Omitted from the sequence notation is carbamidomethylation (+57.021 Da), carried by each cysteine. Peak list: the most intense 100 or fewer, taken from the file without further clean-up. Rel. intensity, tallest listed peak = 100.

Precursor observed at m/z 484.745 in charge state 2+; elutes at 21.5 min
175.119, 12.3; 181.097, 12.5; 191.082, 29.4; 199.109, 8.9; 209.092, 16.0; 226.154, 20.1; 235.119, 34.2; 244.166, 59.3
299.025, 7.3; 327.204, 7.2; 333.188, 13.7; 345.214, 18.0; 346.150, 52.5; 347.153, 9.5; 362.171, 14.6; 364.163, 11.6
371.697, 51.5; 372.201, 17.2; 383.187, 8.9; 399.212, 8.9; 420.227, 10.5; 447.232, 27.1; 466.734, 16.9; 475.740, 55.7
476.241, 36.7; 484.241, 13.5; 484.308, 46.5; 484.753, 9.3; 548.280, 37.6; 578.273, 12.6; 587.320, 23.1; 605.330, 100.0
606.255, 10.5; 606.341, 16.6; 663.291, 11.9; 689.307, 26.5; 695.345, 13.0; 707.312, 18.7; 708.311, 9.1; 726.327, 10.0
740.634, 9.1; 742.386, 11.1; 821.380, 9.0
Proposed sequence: EPHPYTPK
Confidence: 0.98
PTMs: none
Formula: C45H65N11O13
Monoisotopic mass: 967.4763 Da
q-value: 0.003
From protein: Polyribonucleotide nucleotidyltransferase (pnp, O66593)
Residues: 548-555
Protein's organism: Aquifex aeolicus
Stretches of unproven order: P4-Y5, P7-K8
Assignments:
  244.166 y2
  345.214 y3
  605.330 y5
  742.386 y6
  371.697 y6++
  420.227 y7++
  364.163 b3
  226.154 y2-H2O
  327.204 y3-H2O
  587.320 y5-H2O
  209.092 b2-H2O
  346.150 b3-H2O
  707.312 b6-H2O
  199.109 a2
  475.740 parent-H2O++
  235.119 internal PH
  362.171 internal PYT
  347.153 b3-H2O iso1
  372.201 y6++ iso1
  476.241 parent-H2O++ iso1
  708.311 b6-H2O iso1
Likely co-fragmented peptide: EGSFTNSAR, charge 2, m/z 484.73; its peaks: y1 175.119, y3 333.188, y4 447.232, y5 548.280, y6 695.345

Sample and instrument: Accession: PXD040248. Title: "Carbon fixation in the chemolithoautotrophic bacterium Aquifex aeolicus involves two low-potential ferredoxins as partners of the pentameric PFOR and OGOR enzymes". The sample was taken from Aquifex aeolicus. The sample: strain: VF5; material: cells; medium: SME mineral medium with thiosulfate under H2/CO2; time: late exponential phase; extract: total protein extract (5% SDS), S-Trap digestion. Protease for the digest: trypsin. The instrument was Q Exactive, and the fragmentation method was HCD.